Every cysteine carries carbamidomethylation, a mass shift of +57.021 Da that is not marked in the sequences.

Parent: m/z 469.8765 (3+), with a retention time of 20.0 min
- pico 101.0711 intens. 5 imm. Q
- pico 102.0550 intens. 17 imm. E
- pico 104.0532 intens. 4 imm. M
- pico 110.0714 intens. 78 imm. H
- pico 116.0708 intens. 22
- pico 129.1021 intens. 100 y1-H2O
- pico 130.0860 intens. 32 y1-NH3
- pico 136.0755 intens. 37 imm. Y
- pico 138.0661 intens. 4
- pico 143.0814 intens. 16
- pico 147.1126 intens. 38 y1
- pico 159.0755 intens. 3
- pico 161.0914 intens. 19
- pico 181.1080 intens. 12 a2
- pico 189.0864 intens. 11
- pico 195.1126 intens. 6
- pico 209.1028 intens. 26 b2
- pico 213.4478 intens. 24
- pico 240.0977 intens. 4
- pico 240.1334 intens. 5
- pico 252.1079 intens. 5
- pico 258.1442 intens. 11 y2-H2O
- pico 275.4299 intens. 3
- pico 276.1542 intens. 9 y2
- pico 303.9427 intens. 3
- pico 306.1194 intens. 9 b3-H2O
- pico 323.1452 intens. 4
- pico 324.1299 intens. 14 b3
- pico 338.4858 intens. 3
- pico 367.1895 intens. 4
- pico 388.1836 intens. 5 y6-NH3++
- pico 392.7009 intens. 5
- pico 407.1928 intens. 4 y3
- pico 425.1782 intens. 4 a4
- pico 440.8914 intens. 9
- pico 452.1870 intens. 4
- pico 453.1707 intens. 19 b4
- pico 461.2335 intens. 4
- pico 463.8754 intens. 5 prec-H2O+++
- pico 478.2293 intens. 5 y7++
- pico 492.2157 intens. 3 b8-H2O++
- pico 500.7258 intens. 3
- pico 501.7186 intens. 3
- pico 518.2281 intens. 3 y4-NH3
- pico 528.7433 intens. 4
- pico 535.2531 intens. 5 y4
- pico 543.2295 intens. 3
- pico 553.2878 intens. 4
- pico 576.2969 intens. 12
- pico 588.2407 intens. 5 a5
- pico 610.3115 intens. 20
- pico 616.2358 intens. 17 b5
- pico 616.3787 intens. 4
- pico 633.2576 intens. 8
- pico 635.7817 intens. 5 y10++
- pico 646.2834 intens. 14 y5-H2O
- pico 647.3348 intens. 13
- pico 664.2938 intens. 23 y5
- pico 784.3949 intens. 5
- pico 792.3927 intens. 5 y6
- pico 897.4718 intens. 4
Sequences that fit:
* HADQ(deam)YKEQMEK - 99%
Modified residues: deamidation on Q4; Elemental formula: C59H90N16O22S; Monoisotopic mass: 1406.6136 Da; Precursor mass error: -4.2 ppm; Intensity explained: 68%; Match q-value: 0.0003; Protein's organism: Mus musculus; Precursor neutral mass: 1406.608 Da

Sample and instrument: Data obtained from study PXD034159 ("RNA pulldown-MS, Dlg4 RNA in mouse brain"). Organism of origin: Mus musculus. Sample conditions: material: brain lysate; extract: RNA pulldown eluate (biotin elution). Protease used: trypsin. Spectrometer: Q Exactive HF.